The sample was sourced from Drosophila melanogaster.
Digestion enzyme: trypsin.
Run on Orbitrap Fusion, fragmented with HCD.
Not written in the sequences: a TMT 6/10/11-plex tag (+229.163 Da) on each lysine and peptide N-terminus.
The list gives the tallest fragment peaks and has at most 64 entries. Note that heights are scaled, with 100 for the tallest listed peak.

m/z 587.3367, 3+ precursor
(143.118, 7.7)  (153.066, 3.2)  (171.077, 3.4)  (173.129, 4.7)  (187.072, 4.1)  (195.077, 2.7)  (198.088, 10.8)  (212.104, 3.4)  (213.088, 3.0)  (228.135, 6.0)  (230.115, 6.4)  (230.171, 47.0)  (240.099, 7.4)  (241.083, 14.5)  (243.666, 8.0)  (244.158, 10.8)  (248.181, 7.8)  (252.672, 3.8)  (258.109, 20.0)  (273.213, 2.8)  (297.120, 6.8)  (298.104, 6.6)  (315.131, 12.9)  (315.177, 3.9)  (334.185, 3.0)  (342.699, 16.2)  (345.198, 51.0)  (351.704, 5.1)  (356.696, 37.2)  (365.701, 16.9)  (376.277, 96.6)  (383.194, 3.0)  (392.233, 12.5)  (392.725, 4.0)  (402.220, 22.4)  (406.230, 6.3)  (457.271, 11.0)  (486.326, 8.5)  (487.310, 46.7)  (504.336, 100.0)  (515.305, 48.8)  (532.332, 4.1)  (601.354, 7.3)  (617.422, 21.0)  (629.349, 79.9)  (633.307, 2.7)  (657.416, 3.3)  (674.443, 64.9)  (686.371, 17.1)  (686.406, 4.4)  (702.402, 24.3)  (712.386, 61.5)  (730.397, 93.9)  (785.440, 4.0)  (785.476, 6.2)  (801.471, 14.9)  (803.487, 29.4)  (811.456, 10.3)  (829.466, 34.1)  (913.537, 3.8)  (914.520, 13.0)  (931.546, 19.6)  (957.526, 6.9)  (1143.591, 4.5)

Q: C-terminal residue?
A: Lysine, i.e. K.

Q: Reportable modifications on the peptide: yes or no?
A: Nope.

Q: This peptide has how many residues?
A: A total of 12 residues.

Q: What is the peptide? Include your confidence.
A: {"DGLNTVQEGLQK": "firm, 99%"}

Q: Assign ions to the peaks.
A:
* 187.07 = int EG
* 228.14 = int LN
* 230.12 = int QE-28
* 230.17 = tag ion
* 240.10 = int QE-18
* 244.16 = y2-17(2+)
* 252.67 = y2(2+)
* 258.11 = int QE
* 297.12 = int QEG-18
* 315.13 = int QEG
* 345.20 = b1
* 376.28 = y1
* 402.22 = b2
* 457.27 = y6-18(2+)
* 486.33 = y2-18
* 487.31 = a3
* 504.34 = y2
* 515.31 = b3
* 601.35 = a4
* 617.42 = y3
* 629.35 = b4
* 657.42 = y4-17
* 674.44 = y4
* 702.40 = a5
* 712.39 = b5-18
* 730.40 = b5
* 785.48 = y5-18
* 801.47 = a6
* 803.49 = y5
* 811.46 = b6-18
* 829.47 = b6
* 913.54 = y6-18
* 914.52 = y6-17
* 931.55 = y6
* 957.53 = b7
* 1143.59 = b9

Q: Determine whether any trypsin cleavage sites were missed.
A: There are none.

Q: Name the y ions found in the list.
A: y1, y2, y3, y4, y5 and y6.